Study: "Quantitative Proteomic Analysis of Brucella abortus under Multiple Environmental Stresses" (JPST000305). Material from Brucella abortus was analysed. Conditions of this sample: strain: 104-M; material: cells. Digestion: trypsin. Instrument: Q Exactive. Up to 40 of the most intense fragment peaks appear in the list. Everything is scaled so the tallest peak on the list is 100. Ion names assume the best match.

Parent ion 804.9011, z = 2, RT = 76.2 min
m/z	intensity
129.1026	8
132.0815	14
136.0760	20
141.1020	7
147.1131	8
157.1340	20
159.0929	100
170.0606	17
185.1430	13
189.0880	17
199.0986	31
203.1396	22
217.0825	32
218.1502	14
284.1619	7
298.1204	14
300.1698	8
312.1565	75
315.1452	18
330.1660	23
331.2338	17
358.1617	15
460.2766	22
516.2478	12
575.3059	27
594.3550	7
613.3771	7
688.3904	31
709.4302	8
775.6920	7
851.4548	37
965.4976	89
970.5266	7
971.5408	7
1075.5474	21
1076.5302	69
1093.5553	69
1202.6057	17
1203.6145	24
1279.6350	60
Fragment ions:
m/z 147.1131: y1 +K
m/z 218.1502: y2 +A
m/z 331.2338: y3 +L
m/z 460.2766: y4 +E
m/z 575.3059: y5 +D
m/z 688.3904: y6 +L
m/z 851.4548: y7 +Y
m/z 965.4976: y8 +N
m/z 1093.5553: y9 +Q
m/z 1279.6350: y10 +W
m/z 217.0825: b2 +DT
m/z 330.1660: b3 +L
m/z 516.2478: b4 +W
m/z 129.1026: y1-H2O
m/z 1075.5474: y9-H2O
m/z 1076.5302: y9-NH3
m/z 312.1565: b3-H2O
m/z 189.0880: a2
m/z 300.1698: int LW
m/z 315.1452: int WQ
m/z 358.1617: int LDE
m/z 136.0760: imm(Y)
m/z 159.0929: imm(W)
Match: DTLWQNYLDELAK
Confidence: 0.99
Monoisotopic mass: 1607.7831 Da | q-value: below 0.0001 | Protein: Gamma-butyrobetaine hydroxylase-like N-terminal domain-containing protein (BruAb1_0965, Q57DG2) | Species: Brucella abortus | Observed mass: 1607.788 Da